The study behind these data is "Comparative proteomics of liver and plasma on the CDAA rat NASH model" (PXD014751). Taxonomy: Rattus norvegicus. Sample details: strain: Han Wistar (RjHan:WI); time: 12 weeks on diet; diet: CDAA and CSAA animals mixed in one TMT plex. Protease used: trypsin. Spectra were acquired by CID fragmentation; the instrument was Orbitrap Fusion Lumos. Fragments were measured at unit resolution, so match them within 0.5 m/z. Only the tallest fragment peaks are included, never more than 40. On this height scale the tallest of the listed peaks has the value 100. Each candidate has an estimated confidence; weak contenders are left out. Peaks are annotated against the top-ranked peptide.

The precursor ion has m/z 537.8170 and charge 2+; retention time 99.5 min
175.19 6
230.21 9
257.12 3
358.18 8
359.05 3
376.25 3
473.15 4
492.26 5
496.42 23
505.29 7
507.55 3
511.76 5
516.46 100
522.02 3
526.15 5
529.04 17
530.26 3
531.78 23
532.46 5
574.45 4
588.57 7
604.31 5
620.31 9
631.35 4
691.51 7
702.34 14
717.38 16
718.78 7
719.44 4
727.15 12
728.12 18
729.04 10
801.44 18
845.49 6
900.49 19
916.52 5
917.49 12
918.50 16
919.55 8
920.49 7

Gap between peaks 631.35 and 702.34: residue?
Gap 70.99: alanine (A), residue mass 71.04.

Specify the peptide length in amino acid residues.
Residues: 7.

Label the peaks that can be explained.
- 900.49: b6
- 801.44: b5
- 529.04: parent-H2O++
- 717.38: y6
- 702.34: b4
- 358.18: b1
- 175.19: y1
- 604.31: y5
- 631.35: b3
- 257.12: y2-NH3

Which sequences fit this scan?
(+229.16)-QLC(+57.02)AVVR
Reliability: 99%

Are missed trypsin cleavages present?
No missed cleavages.

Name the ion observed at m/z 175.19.
m/z 175.19 = y1; the last residue (R), charge 1+.

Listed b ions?
b1, b3, b4, b5 and b6.